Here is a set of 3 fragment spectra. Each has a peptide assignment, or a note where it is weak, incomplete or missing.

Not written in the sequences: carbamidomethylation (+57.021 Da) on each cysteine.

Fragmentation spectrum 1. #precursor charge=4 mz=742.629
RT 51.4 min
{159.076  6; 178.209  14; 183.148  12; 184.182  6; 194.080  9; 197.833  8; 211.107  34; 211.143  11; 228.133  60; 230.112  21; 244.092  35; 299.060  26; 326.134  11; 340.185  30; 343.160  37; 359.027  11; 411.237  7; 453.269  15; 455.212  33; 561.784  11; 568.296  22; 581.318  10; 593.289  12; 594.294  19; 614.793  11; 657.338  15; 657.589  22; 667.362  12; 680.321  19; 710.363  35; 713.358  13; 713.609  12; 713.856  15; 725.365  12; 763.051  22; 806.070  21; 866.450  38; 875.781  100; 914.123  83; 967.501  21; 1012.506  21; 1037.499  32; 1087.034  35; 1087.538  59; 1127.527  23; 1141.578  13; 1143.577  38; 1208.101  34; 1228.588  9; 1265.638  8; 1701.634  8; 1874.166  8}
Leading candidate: VQDPLEIVGLRDTTTTTCTGVEMFRK
Confidence: probable
Fragment annotation: 875.781 -> y23+++ | 914.123 -> y24+++ | 228.133 -> b2 | 1087.538 -> y19++ isotope | 1143.577 -> y20++ | 866.450 -> y7 | 343.160 -> b3 | 1087.034 -> y19++ | 710.363 -> y5 | 244.092 -> QD internal | 211.107 -> b2-NH3 | 1208.101 -> y21++ | 455.212 -> DPLE internal | 1037.499 -> y18++ | 340.185 -> PLE internal | 1127.527 -> y9 | 967.501 -> y8 | 453.269 -> PLEI internal | 183.148 -> PL-CO internal | 211.143 -> PL internal | 326.134 -> b3-NH3 | 614.793 -> y10++ | 581.318 -> y4 | 1228.588 -> y10 | 159.076 -> TG internal

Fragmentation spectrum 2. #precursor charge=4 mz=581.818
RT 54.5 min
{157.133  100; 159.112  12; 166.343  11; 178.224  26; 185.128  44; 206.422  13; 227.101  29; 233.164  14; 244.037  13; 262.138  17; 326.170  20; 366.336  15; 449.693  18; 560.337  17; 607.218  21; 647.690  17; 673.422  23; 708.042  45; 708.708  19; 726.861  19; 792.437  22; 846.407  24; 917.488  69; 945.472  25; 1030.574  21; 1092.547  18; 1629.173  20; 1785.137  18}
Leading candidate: ALEAVEQHGIVFIDEIDKVAK
Confidence: probable
Fragment annotation: 157.133 -> a2 | 917.488 -> y8 | 185.128 -> b2 | 673.422 -> y6 | 792.437 -> y14++ | 1030.574 -> y9 | 560.337 -> y5 | 159.112 -> y3++

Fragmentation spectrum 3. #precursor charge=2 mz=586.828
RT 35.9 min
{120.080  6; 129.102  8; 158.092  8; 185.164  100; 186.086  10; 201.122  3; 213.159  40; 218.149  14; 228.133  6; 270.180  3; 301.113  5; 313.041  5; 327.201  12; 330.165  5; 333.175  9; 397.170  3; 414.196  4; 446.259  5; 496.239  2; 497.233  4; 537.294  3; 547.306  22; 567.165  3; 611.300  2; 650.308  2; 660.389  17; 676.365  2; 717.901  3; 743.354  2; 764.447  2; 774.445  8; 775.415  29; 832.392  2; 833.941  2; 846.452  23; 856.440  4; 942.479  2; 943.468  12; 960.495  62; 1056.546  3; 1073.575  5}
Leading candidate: LVNEEELKAK
Confidence: likely
Other contenders: VLNEEELKAK - unlikely
Fragment annotation for the first candidate: 185.164 -> a2 | 960.495 -> y8 | 213.159 -> b2 | 846.452 -> y7 | 218.149 -> y2 | 327.201 -> b3 | 943.468 -> y8-NH3 | 129.102 -> y1-H2O | 201.122 -> y2-NH3 | 942.479 -> y8-H2O

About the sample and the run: The proteins had been digested by trypsin. The fragmentation method was HCD, and the measurements were made on Orbitrap Fusion Lumos.